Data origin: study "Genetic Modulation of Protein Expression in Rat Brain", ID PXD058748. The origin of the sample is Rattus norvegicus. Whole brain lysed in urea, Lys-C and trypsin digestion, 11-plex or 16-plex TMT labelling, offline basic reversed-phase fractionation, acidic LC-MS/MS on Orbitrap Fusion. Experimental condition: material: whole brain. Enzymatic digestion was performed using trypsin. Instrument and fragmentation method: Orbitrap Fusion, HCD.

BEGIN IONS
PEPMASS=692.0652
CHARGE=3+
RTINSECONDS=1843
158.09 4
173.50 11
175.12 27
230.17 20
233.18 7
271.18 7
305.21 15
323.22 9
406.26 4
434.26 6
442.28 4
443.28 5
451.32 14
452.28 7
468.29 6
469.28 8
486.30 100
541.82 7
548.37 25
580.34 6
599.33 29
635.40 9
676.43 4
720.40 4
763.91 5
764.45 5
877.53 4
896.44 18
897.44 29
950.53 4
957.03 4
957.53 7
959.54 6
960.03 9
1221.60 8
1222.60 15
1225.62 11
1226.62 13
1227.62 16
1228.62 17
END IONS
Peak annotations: 451.32 [y1], 548.37 [y2], 635.40 [y3], 764.45 [y4], 877.53 [y5], 541.82 [b4 2+], 599.33 [b5 2+], 720.40 [b7 2+], 763.91 [b8 2+], 305.21 [whole tag]
Best match: (+304.21)-K(+304.21)ETDDIESPK(+304.21)
Confidence: 99%
Lower-ranked matches: nothing close
Calculated monoisotopic mass: 2073.1775 Da; From protein: LIM and calponin homology domains 1 (Limch1, A0A8I5XVC5); Position in protein: 162-171; Protein's organism: Rattus norvegicus; Precursor neutral mass: 2073.174 Da; Order not shown by the fragments: K1-D4